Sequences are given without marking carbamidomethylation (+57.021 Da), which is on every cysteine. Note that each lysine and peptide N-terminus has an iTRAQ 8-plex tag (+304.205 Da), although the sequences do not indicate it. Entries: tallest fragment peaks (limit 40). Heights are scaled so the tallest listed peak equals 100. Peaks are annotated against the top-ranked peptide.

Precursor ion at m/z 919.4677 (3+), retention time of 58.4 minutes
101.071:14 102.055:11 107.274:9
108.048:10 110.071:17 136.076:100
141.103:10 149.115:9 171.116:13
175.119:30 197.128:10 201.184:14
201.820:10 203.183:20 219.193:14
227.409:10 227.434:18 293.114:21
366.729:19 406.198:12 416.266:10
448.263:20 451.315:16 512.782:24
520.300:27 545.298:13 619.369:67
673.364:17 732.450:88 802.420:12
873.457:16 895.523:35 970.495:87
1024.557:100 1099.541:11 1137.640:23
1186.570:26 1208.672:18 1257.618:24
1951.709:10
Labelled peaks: 101.07 -> immonium Q | 102.06 -> immonium E | 136.08 -> immonium Y | 175.12 -> y1 | 293.11 -> internal-YE | 406.20 -> internal-LYE | 416.27 -> y3 | 520.30 -> b2 | 545.30 -> y4 | 619.37 -> b3 | 673.36 -> y5 | 732.45 -> b4 | 802.42 -> y6 | 873.46 -> y7 | 895.52 -> b5 | 970.50 -> y8 | 1024.56 -> b6 | 1099.54 -> y9 | 1137.64 -> b7 | 1186.57 -> y10 | 1208.67 -> b8 | 1257.62 -> y11
Top candidate: TNVLYELAQYASEPAEQEQLR
ID confidence: confident, 99%
Molecular formula: C114[13C]7H190N31[15N]O41 | Theoretical neutral mass: 2755.3971 Da | Share of listed intensity explained: 75% | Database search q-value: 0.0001 | Organism: Capra hircus | Precursor neutral mass: 2755.381 Da

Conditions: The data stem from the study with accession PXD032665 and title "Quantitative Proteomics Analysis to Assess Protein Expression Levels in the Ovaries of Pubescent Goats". The biological material was derived from Capra hircus. Sample details: strain: Anhui white goat; material: ovary; itraq mix: prepubertal and pubertal ovaries. The proteins were cleaved with trypsin. Acquisition was done on Q Exactive HF.